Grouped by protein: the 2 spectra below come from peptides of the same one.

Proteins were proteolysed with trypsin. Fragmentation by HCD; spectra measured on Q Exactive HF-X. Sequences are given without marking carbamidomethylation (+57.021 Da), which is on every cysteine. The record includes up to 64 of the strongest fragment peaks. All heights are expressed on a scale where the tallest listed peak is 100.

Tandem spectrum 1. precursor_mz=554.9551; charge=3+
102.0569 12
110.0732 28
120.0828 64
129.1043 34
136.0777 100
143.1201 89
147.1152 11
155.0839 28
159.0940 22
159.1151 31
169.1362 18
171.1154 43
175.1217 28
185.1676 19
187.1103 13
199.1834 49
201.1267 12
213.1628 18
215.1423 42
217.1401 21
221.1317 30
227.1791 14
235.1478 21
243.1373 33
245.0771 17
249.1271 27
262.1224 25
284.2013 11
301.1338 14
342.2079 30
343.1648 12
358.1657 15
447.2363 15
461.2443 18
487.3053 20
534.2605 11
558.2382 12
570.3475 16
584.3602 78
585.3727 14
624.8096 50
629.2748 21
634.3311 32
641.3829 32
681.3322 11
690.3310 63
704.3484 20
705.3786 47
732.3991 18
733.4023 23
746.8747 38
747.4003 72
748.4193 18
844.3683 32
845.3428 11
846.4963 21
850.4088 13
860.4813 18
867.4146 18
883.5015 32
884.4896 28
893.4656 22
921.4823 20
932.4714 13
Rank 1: AVIMGCFHYPAQLR, very strong
Ions assigned: {"imm(H)": 110.0732, "imm(F)": 120.0828, "imm(Y)": 136.0777, "a2": 143.1201, "b2": 171.1154, "y1": 175.1217, "b3": 284.2013, "y4": 487.3053, "y5": 584.3602, "y10^2": 624.8096, "y11^2": 690.3310, "y12^2": 746.8747, "y7": 884.4896}

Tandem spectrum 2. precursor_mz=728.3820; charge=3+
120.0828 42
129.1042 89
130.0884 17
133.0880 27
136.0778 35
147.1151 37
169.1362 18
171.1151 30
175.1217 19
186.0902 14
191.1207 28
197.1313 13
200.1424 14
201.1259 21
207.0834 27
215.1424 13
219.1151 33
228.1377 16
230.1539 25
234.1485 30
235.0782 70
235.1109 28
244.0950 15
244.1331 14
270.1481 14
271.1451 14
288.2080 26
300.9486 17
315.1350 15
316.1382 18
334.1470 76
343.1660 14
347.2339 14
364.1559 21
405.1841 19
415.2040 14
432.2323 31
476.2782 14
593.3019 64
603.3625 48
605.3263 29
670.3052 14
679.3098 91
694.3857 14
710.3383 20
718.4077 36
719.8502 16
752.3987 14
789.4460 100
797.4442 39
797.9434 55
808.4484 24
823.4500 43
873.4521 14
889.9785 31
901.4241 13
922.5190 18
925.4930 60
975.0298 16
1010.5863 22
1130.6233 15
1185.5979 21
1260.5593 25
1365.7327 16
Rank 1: M[Oxidation]SVAYLDKENNIAIEELSK, very strong
Ions assigned: {"y1-18": 129.1042, "y1-17": 130.0884, "imm(Y)": 136.0778, "y1": 147.1151, "a2": 207.0834, "y2": 234.1485, "b2": 235.0782, "b3-64": 270.1481, "b3-18": 316.1382, "b3": 334.1470, "y3": 347.2339, "b4": 405.1841, "y4": 476.2782, "y5": 605.3263, "y12^2": 694.3857, "y6": 718.4077, "y7": 789.4460, "y14^2": 808.4484, "y15^2": 889.9785, "y16^2": 925.4930, "y17^2": 975.0298, "y10": 1130.6233}

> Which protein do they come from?
Probable septum site-determining protein MinC (minC, A0A291KD65, Brochothrix thermosphacta).

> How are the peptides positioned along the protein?
AVIMGCFHYPAQLR (162-175), MSVAYLDKENNIAIEELSK (195-213).

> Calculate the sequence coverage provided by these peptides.
The peptides cover 33 of the 228 residues, i.e. 14%.